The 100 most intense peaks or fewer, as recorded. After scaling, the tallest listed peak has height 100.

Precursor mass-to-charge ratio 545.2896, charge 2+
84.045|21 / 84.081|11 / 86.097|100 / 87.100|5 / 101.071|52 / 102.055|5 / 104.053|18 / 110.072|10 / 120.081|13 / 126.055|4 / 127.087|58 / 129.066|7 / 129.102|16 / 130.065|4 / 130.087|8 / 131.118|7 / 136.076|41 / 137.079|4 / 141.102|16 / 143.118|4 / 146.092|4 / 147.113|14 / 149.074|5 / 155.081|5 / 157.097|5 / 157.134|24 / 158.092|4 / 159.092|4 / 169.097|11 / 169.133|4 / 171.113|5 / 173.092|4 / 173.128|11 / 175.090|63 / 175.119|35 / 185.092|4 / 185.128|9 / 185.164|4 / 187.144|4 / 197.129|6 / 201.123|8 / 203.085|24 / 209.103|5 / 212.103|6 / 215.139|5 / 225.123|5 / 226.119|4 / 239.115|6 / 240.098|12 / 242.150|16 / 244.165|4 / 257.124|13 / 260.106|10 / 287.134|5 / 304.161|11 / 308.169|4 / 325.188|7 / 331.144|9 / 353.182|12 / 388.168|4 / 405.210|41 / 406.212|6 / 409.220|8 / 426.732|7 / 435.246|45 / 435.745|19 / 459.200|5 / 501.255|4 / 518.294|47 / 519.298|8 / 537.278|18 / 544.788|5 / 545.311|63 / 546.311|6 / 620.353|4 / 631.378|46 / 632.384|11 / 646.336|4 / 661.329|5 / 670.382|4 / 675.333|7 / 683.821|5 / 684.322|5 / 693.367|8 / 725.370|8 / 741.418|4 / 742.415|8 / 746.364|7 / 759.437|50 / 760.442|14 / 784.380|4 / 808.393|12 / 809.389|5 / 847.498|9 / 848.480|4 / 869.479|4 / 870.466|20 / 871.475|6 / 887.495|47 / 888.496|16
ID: AMQQLLTER
Probability: 0.99
Modified residues: none
Elemental formula: C45H80N14O15S
Theoretical neutral mass: 1088.5648 Da
Explained intensity: 58%
Bonds covered: 7 of 8
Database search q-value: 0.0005
Precursor neutral mass: 1088.565 Da
Assigned peaks: imm E-H2O (84.045) | imm L/I (86.097) | imm L/I M+1 (87.100) | imm Q (101.071) | imm E (102.055) | imm M (104.053) | y1-NH3+ (158.092) | a2+ (175.090) | y1+ (175.119) | internal-LT-CO (187.144) | internal-LT-H2O (197.129) | b2+ (203.085) | internal-LT (215.139) | internal-QL (242.150) | internal-QQ (257.124) | internal-MQ (260.106) | y2-NH3+ (287.134) | y2+ (304.161) | b3+ (331.144) | internal-MQQ (388.168) | y3+ (405.210) | y3+ M+1 (406.212) | y7-H2O++ (435.246) | y7-H2O++ M+1 (435.745) | b4+ (459.200) | y8-NH3++ (501.255) | y4+ (518.294) | y4+ M+1 (519.298) | y5+ (631.378) | y5+ M+1 (632.384) | y6-NH3+ (742.415) | y6+ (759.437) | y6+ M+1 (760.442) | y7-H2O+ (869.479) | y7-NH3+ (870.466) | y7-NH3+ M+1 (871.475) | y7+ (887.495) | y7+ M+1 (888.496)
Probably co-isolated: APPPPGGSYDGVQSFR (3+), giving b2+ (169.097) | y3+ (409.220) | y4+ (537.278) | b8+ (661.329) | y6+ (693.367) | y7+ (808.393)

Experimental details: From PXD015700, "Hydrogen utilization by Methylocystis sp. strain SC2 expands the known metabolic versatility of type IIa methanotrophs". The sample originates from Methylocystis hydrogenophila. Conditions of this sample: strain: SC2; material: cells. Enzyme: trypsin. The mass spectrometer was Q Exactive.